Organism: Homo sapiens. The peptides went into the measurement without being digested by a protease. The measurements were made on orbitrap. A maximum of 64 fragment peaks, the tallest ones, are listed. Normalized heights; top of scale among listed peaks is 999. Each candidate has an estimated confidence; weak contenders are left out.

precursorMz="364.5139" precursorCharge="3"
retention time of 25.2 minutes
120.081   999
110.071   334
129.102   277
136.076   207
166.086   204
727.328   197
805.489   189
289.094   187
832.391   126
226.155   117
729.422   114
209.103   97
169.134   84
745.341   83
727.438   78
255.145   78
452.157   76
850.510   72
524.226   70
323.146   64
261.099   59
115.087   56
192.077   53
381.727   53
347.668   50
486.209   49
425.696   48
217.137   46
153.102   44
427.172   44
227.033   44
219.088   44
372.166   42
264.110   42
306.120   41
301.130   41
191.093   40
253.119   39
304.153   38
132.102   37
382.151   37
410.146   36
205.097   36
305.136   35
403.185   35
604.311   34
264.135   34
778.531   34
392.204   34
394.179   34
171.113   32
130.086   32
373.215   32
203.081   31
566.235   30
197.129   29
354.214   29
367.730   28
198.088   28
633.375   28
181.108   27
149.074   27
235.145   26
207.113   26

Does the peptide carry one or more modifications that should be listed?
No, none.

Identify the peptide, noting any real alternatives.
NAHYPKQSF
Confidence in the match: 95%
Runners-up: nothing close

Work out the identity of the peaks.
110.071 Imm-H, 120.081 Imm-F, 136.076 Imm-Y, 166.086 y1+, 253.119 y2+, 305.136 b3-H2O+, 306.120 b3-NH3+, 323.146 b3+, 347.668 b6-NH3++, 354.214 internal PKQ, 372.166 internal AHY, 486.209 b4+, 566.235 b5-NH3+

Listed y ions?
y1 and y2.

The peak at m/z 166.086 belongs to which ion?
Ion y1+ is the peak at m/z 166.086: the last residue (F), charge 1+.

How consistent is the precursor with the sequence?
Calculated m/z 364.5138 implies an error of +0.3 ppm.

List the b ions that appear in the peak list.
b3 and b4.